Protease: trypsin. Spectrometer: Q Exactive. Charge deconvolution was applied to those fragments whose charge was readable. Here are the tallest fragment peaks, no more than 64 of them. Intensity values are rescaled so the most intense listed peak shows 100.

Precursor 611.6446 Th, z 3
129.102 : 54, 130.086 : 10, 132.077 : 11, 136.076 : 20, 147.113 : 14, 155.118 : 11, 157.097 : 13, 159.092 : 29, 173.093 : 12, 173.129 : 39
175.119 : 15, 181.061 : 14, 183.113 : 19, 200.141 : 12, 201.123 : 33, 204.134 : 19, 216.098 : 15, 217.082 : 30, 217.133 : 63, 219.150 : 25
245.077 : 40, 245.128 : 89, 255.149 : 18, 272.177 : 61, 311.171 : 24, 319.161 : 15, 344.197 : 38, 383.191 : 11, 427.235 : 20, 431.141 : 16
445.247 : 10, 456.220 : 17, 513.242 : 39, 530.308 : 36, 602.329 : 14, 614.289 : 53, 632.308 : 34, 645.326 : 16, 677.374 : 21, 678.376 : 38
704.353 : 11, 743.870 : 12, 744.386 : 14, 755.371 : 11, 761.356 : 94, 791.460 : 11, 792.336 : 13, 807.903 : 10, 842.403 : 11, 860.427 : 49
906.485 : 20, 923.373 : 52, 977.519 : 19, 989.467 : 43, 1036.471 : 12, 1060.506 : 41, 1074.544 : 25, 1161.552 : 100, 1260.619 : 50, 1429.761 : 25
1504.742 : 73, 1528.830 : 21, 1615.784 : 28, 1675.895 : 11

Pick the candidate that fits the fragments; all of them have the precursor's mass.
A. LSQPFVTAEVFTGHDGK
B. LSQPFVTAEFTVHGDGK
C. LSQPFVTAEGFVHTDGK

Answer: A (LSQPFVTAEVFTGHDGK). A count of matched b and y ions gives 15 for A, 12 for B and 11 for C.

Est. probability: 99%
Fragment annotation:
| m/z | ion |
|---|---|
| 129.10 | y1-H2O |
| 130.09 | y1-NH3 |
| 147.11 | y1 |
| 173.09 | internal-TA |
| 173.13 | a2 |
| 183.11 | b2-H2O |
| 201.12 | b2 |
| 204.13 | y2 |
| 216.10 | internal-SQ |
| 217.13 | internal-PF-CO |
| 245.13 | internal-PF |
| 311.17 | b3-H2O |
| 319.16 | y3 |
| 344.20 | internal-PFV |
| 445.25 | internal-PFVT |
| 456.22 | y4 |
| 513.24 | y5 |
| 614.29 | y6 |
| 645.33 | internal-PFVTAE |
| 704.35 | y13^2+ |
| 743.87 | y14-H2O^2+ |
| 761.36 | y7 |
| 807.90 | y15-H2O^2+ |
| 860.43 | y8 |
| 989.47 | y9 |
| 1060.51 | y10 |
| 1161.55 | y11 |
| 1260.62 | y12 |
| 1504.74 | y14 |
| 1615.78 | y15-NH3 |